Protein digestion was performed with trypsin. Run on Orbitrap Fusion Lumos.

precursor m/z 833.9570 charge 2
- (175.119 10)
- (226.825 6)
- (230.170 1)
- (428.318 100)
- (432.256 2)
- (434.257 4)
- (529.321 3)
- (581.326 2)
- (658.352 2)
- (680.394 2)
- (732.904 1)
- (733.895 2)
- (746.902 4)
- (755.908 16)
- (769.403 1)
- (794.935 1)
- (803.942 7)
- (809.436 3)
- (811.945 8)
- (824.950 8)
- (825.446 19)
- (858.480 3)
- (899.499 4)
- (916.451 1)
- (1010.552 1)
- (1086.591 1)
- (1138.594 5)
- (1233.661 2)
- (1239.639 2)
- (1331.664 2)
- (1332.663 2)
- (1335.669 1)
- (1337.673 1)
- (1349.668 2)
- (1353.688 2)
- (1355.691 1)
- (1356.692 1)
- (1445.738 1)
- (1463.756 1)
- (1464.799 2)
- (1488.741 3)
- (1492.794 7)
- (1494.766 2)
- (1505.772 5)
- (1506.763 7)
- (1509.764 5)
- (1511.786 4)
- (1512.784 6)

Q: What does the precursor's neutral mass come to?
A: 1665.899 Da, calculated as (m/z − 1.00728) × 2.

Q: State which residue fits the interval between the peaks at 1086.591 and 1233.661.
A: Subtraction gives 147.070, which matches the residue mass of phenylalanine (F) (147.068).

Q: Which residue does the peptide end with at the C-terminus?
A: R, arginine.

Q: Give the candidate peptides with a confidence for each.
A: (tmtpro)-EFVESLETPRR
Match confidence: almost certain, 99%

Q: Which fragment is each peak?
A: 175.119 y1; 434.257 b1; 529.321 y4; 581.326 b2; 680.394 b3; 746.902 b10(2+); 809.436 b4; 824.950 p-H2O(2+); 825.446 p-NH3(2+); 858.480 y7; 1086.591 y9; 1138.594 b7; 1233.661 y10; 1239.639 b8; 1464.799 a10; 1492.794 b10

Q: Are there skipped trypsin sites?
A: The missed-cleavage count is 1, with no cut after R10.

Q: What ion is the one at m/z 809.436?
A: The ion observed at m/z 809.436 is b4. It represents the first 4 residues (EFVE), charge 1+.

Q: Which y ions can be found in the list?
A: y1, y4, y7, y9 and y10.